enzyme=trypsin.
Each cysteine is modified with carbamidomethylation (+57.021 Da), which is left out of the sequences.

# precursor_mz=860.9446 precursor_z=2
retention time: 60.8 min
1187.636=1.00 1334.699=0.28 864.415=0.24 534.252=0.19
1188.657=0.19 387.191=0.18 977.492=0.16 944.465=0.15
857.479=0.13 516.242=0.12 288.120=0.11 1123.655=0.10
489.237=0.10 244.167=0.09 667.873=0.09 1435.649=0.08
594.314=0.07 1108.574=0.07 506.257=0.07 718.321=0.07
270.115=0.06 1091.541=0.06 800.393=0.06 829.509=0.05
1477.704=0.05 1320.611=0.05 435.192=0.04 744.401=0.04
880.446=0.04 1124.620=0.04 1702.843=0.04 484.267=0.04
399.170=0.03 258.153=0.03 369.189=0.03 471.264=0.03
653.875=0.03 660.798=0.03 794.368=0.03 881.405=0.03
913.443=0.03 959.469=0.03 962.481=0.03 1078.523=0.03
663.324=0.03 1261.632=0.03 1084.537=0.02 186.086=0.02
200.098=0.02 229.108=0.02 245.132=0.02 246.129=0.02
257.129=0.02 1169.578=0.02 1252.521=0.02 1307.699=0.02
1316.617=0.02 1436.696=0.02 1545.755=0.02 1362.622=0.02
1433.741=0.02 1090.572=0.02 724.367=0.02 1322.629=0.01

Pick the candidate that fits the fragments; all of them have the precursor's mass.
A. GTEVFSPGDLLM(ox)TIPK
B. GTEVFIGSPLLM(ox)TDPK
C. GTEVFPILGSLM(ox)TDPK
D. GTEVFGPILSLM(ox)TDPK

Answer: C (GTEVFPILGSLM(ox)TDPK). The matched b and y ions number 8 for A, 9 for B, 14 for C and 9 for D.

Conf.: 99%
Peak identities:
- 244.167: y2
- 864.415: y8
- 977.492: y9
- 1090.572: y10
- 1187.636: y11
- 594.314: y11²⁺
- 1334.699: y12
- 288.120: b3
- 387.191: b4
- 534.252: b5
- 744.401: b7
- 857.479: b8
- 1261.632: b12
- 1477.704: b14
- 959.469: y9-H2O
- 516.242: b5-H2O